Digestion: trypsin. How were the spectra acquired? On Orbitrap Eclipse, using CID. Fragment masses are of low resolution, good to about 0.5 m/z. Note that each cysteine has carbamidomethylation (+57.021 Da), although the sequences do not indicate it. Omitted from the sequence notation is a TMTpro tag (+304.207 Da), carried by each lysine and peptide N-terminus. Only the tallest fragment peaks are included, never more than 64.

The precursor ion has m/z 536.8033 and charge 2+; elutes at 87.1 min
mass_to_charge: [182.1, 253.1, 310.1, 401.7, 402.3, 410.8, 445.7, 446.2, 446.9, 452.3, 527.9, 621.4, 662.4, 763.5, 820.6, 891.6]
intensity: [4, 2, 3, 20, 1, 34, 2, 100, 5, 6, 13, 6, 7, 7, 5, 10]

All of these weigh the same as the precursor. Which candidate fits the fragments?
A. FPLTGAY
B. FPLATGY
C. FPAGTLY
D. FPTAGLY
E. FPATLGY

Answer: A

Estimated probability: 0.99
Assignments: y1 +Y (182.1), y2 +A (253.1), y3 +G (310.1), y6 +PLT (621.4), b1 +F (452.3), b3 +PL (662.4), b4 +T (763.5), b5 +G (820.6), b6 +A (891.6), precursor-H2O++ (527.9)